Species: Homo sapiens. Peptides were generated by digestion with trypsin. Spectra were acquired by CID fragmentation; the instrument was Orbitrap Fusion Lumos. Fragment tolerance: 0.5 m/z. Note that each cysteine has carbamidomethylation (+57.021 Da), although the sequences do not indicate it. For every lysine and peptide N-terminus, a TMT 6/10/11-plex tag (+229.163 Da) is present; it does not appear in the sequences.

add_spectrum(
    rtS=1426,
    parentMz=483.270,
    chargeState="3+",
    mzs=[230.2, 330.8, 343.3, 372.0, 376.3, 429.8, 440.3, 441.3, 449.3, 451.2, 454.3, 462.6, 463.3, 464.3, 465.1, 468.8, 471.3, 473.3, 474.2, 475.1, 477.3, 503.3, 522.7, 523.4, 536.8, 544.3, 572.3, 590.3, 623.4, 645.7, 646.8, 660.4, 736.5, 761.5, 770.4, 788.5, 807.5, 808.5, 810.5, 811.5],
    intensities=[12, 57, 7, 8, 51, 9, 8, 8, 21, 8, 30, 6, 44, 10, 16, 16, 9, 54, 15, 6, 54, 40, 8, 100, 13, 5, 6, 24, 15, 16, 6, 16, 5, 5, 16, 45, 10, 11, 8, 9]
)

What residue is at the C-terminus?
K (lysine).

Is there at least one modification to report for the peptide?
The answer is no.

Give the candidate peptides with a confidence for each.
SGESPTHFK - almost certain

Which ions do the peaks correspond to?
330.8	y3(2+)
376.3	y1
429.8	y5(2+)
454.3	b7-18(2+)
463.3	b7(2+)
473.3	y6(2+)
477.3	parent-18(3+)
503.3	b3
523.4	y2
536.8	b8(2+)
572.3	b4-18
590.3	b4
660.4	y3
761.5	y4
770.4	b6-18
788.5	b6

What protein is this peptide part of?
Tyrosyl-DNA phosphodiesterase 1 (TDP1, Q9NUW8), residues 312 to 320.